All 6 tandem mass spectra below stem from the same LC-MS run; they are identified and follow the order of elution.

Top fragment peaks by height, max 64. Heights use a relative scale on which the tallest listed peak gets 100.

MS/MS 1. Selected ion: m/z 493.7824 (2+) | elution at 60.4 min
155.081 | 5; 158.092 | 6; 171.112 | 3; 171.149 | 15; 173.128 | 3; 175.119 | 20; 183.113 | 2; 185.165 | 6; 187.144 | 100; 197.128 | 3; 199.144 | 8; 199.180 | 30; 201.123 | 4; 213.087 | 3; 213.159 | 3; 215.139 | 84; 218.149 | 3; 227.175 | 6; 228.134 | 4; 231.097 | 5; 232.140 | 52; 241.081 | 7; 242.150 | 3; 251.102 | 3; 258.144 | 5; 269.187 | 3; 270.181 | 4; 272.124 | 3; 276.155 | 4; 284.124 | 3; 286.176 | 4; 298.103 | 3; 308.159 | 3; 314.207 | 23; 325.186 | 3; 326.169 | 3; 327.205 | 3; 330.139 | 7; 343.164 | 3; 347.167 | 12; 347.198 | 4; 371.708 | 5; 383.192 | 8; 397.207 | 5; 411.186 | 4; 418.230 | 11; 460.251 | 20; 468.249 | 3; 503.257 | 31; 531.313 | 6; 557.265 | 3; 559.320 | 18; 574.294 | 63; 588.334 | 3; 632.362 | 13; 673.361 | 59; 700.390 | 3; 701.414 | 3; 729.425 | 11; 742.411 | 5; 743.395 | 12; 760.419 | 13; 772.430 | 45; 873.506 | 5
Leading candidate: TLVVAGVDGR
Match probability: 99%
Share of listed intensity explained: 68% | Cleavages seen: 7 of 9 | Protein's organism: Ruegeria pomeroyi
Assignments: 158.092 = y_1-17; 171.112 = int. VA; 171.149 = int. VV-28; 175.119 = y_1; 185.165 = int. LV-28; 187.144 = a_2; 197.128 = b_2-18; 199.144 = int. VV; 213.159 = int. LV; 215.139 = b_2; 228.134 = int. VAG; 232.140 = y_2; 270.181 = int. VVA; 272.124 = int. GVD; 314.207 = b_3; 327.205 = int. VVAG; 330.139 = y_3-17; 347.167 = y_3; 503.257 = y_5; 557.265 = y_6-17; 574.294 = y_6; 673.361 = y_7; 772.430 = y_8
Likely interfering peptide: LLQTLAAEK [z=2] - 227.175 = b_2; 276.155 = y_2; 418.230 = y_4; 531.313 = y_5; 632.362 = y_6; 760.419 = y_7; 873.506 = y_8

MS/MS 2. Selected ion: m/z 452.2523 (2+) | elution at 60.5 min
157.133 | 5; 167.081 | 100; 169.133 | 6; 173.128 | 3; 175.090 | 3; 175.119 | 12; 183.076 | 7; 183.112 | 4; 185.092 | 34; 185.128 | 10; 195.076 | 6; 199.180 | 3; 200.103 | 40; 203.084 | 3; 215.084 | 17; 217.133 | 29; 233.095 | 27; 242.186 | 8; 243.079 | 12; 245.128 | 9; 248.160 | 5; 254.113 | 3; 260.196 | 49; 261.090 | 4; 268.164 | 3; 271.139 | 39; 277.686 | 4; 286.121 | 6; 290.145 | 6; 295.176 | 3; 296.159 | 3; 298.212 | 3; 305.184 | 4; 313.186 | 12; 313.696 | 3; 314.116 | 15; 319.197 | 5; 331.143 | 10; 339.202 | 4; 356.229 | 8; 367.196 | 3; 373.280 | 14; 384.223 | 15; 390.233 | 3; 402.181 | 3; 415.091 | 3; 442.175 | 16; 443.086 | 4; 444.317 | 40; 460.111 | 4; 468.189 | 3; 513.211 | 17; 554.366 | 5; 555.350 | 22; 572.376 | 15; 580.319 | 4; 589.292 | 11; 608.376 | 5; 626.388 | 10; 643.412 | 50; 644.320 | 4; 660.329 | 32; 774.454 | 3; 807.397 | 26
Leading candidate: EMAQAILK
Match probability: 99%
Share of listed intensity explained: 46% | Cleavages seen: 6 of 7 | Protein's organism: Ruegeria pomeroyi
Assignments: 233.095 = a_2; 242.186 = y_2-18; 243.079 = b_2-18; 260.196 = y_2; 261.090 = b_2; 271.139 = int. AQA; 298.212 = int. AIL; 313.186 = int. QAI; 313.696 = y_6-17(2+); 314.116 = b_3-18; 331.143 = int. MAQ; 373.280 = y_3; 384.223 = int. AQAI; 402.181 = int. MAQA; 442.175 = b_4-18; 444.317 = y_4; 513.211 = b_5-18; 555.350 = y_5-17; 572.376 = y_5; 626.388 = y_6-17; 643.412 = y_6; 774.454 = y_7

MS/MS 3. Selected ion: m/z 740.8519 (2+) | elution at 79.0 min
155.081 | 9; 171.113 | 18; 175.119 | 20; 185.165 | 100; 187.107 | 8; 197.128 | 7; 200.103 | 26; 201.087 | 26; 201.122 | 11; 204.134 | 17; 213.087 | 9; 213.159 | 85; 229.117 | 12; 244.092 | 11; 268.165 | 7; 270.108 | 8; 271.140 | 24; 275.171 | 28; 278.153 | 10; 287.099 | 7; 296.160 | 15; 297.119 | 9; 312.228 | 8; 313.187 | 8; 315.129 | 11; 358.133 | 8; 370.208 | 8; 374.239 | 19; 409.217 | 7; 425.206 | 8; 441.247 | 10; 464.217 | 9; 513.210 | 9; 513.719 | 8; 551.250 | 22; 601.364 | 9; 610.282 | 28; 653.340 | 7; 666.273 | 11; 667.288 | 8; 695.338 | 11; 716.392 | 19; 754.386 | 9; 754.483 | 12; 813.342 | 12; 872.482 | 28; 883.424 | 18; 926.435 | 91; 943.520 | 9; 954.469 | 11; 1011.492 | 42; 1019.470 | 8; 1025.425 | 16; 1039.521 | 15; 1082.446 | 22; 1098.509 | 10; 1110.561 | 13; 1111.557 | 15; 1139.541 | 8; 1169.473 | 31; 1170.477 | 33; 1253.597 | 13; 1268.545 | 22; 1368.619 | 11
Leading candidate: VIVSGPDFDSGEMK
Match probability: 99%
Share of listed intensity explained: 34% | Cleavages seen: 9 of 13 | Protein's organism: Ruegeria pomeroyi
Assignments: 185.165 = a_2; 213.159 = b_2; 270.108 = int. GPD; 278.153 = y_2; 312.228 = b_3; 464.217 = y_4; 551.250 = y_5; 666.273 = y_6; 813.342 = y_7; 1025.425 = y_9; 1082.446 = y_10; 1169.473 = y_11; 1170.477 = y_11 13C; 1268.545 = y_12
Likely interfering peptide: IDGGGAGAETYMALR [z=2] - 175.119 = y_1; 229.117 = b_2; 653.340 = y_5; 754.386 = y_6; 954.469 = y_8; 1011.492 = y_9; 1253.597 = y_13; 1368.619 = y_14

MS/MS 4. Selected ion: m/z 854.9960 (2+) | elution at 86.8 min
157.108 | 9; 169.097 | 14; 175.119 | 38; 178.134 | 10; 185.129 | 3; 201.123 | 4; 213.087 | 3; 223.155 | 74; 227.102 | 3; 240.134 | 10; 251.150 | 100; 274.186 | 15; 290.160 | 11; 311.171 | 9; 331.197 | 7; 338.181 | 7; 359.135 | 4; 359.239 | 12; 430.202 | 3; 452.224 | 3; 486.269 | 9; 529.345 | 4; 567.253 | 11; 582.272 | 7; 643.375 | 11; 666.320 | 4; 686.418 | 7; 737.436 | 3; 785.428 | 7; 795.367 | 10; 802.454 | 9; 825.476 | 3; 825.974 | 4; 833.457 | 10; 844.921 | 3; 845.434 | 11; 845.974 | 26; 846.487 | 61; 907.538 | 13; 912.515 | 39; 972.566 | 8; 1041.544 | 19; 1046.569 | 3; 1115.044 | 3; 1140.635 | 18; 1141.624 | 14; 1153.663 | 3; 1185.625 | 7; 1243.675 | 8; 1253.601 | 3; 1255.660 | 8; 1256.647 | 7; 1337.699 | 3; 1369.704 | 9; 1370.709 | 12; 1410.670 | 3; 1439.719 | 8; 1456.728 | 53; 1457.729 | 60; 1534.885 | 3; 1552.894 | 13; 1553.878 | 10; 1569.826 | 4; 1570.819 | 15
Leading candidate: RPLVAAEAVPAGGFVVR
Match probability: 90%
Share of listed intensity explained: 21% | Cleavages seen: 6 of 16 | Protein's organism: Ruegeria pomeroyi
Assignments: 157.108 = y_1-18; 175.119 = y_1; 274.186 = y_2; 737.436 = b_7; 785.428 = y_8-17; 802.454 = y_8; 846.487 = precursor-17(2+); 907.538 = b_9; 972.566 = y_10; 1243.675 = y_13; 1534.885 = b_16; 1552.894 = y_16
Likely interfering peptide: HLSNDVEPEVVEALR [z=2] - 251.150 = b_2; 338.181 = b_3; 359.239 = y_3; 452.224 = b_4; 567.253 = b_5; 666.320 = b_6; 686.418 = y_6; 795.367 = b_7; 912.515 = y_8; 1140.635 = y_10; 1255.660 = y_11; 1369.704 = y_12; 1456.728 = y_13

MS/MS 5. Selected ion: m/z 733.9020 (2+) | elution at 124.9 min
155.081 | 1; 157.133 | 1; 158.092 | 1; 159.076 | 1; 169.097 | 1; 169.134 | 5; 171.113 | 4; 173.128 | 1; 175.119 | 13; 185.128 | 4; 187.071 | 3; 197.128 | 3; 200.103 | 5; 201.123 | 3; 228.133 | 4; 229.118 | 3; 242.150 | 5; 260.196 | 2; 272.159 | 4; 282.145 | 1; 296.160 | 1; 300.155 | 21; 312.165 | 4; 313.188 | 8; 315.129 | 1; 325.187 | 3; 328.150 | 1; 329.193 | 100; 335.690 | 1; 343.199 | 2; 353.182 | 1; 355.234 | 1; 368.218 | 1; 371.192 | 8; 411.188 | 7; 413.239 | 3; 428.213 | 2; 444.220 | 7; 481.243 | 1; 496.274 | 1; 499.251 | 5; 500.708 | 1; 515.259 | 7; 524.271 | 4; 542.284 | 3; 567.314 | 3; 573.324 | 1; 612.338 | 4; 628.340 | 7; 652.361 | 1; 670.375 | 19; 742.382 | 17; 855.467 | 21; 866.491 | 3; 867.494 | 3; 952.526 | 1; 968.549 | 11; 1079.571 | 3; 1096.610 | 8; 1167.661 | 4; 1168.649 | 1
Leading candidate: ADLAQLLNLADPGR
Match probability: 99%
Share of listed intensity explained: 77% | Cleavages seen: 11 of 13 | Protein's organism: Ruegeria pomeroyi
Assignments: 155.081 = int. PG; 157.133 = int. LA-28; 158.092 = y_1-17; 159.076 = a_2; 175.119 = y_1; 185.128 = int. LA; 187.071 = b_2; 200.103 = int. AQ; 201.123 = int. DL-28; 228.133 = int. LN; 229.118 = int. DL; 242.150 = int. QL; 272.159 = a_3; 282.145 = b_3-18; 300.155 = b_3; 312.165 = y_3-17; 313.188 = int. LAQ; 329.193 = y_3; 343.199 = a_4; 353.182 = b_4-18; 355.234 = int. QLL; 371.192 = b_4; 428.213 = int. DLAQ; 444.220 = y_4; 481.243 = b_5-18; 499.251 = b_5; 515.259 = y_5; 612.338 = b_6; 628.340 = y_6; 742.382 = y_7; 855.467 = y_8; 968.549 = y_9; 1096.610 = y_10

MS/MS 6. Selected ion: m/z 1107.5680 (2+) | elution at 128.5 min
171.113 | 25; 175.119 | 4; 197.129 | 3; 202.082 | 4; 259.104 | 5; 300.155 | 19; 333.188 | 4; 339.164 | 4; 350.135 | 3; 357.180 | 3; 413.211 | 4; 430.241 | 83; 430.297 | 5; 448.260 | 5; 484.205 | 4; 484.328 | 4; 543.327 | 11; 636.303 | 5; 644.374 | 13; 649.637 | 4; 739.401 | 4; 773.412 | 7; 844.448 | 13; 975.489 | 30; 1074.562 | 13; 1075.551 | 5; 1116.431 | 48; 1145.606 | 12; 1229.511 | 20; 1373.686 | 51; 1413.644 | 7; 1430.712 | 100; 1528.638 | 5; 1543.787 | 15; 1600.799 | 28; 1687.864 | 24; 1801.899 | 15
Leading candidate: GIELNSGLGPMAVMAETLPGTR
Match probability: 99%
Share of listed intensity explained: 80% | Cleavages seen: 18 of 21 | Protein's organism: Ruegeria pomeroyi
Assignments: 171.113 = b_2; 175.119 = y_1; 202.082 = int. NS; 259.104 = int. NSG; 300.155 = b_3; 333.188 = y_3; 339.164 = int. ELN-18; 357.180 = int. ELN; 413.211 = y_4-17; 430.241 = y_4; 543.327 = y_5; 644.374 = y_6; 773.412 = y_7; 844.448 = y_8; 975.489 = y_9; 1074.562 = y_10; 1145.606 = y_11; 1373.686 = y_13; 1430.712 = y_14; 1543.787 = y_15; 1600.799 = y_16; 1687.864 = y_17; 1801.899 = y_18

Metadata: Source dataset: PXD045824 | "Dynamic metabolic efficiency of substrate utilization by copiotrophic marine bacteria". Species in the dataset: Alteromonas macleodii and Ruegeria pomeroyi DSS-3. Recorded for this sample: strain: DSS-3; material: cells; medium: acetate. Proteins were cut into peptides with trypsin. Spectrometer: Orbitrap Fusion.